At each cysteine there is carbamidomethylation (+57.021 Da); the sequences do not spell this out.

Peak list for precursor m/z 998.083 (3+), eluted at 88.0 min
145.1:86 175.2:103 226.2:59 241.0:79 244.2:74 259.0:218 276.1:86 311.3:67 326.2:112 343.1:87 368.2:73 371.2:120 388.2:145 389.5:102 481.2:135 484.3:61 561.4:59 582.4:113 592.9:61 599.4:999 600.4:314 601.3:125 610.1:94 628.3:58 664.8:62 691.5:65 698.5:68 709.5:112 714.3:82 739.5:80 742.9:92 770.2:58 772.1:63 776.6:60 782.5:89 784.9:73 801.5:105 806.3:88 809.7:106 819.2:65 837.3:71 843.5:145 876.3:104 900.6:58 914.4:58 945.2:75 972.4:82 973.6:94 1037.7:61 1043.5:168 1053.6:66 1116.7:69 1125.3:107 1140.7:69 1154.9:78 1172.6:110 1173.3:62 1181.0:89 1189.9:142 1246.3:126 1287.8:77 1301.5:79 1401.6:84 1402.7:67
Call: SGNEEES(ph)GNEQVNHNDEAEEDPLLTR
Assignment confidence: almost certain
Modified residues: phosphorylation on S7
Molecular formula: C115H179N36O56P
Bond coverage: 13 of 25
Precursor neutral mass: 2991.227 Da
Residues the ladder does not order: S1-G2, N3-E4, E5-Q11, V12-H14, E20-D21
Fragment matches: 175.2: y1, 276.1: y2, 599.4: y5, 843.5: y7, 972.4: y8, 1043.5: y9, 1172.6: y10, 1287.8: y11, 1401.6: y12, 876.3: y15²⁺, 145.1: b2, 388.2: b4, 1246.3: b22²⁺, 484.3: y4-H2O, 582.4: y5-NH3, 1125.3: y20-H3PO4²⁺, 628.3: b6-H2O, 371.2: b4-NH3 or y3-H2O, 600.4: y5 M+1, 1402.7: y12 M+1

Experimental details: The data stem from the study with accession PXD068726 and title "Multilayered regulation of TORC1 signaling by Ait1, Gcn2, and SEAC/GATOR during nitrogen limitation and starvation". The biological source of the sample is Saccharomyces cerevisiae. Protease: trypsin. The instrument was Orbitrap Fusion Lumos. Low-resolution MS/MS; allow 0.5 m/z on fragment masses.